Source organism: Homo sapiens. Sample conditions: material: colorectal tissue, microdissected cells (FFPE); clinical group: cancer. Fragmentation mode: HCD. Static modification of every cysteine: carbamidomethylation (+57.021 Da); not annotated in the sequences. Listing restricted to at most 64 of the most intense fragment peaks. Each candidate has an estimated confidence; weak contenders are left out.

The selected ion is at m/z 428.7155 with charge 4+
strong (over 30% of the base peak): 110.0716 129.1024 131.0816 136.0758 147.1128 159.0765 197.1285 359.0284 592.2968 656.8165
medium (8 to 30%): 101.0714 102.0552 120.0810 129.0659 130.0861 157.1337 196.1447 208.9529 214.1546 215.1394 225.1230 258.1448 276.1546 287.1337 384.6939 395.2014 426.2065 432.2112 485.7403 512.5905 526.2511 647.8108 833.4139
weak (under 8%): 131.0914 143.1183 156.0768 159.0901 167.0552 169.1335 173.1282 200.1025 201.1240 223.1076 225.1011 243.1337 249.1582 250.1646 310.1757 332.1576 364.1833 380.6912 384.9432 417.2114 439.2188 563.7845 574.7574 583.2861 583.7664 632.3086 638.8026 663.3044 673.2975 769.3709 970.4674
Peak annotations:
y1: 147.1128
y2: 276.1546
y3: 439.2188
y4: 526.2511
y5: 663.3044
y5^2: 332.1576
y7: 833.4139
y7^2: 417.2114
y8: 970.4674
y8^2: 485.7403
y10^2: 563.7845
y11^2: 592.2968
y11^3: 395.2014
y12^2: 656.8165
b2: 159.0765
b3: 287.1337
y1-18: 129.1024
y1-17: 130.0861
y2-18: 258.1448
y11-18^2: 583.2861
y12-18^2: 647.8108
a2: 131.0816
int. AQ: 200.1025
int. IE-28: 215.1394
int. IE-18: 225.1230
int. IE: 243.1337
Imm-Q: 101.0714
Imm-E: 102.0552
Imm-H: 110.0716
Imm-Y: 136.0758
y1-17 13C: 131.0914
Likeliest peptide: SAQIEGGVHGLHSYEK (confidence 0.99)
Modifications: none
Theoretical neutral mass: 1710.8325 Da
Matched intensity: 65%
Bond coverage: 12 of 15
Protein match: Inosine-5'-monophosphate dehydrogenase 1 (IMPDH1, P20839)
Organism: Homo sapiens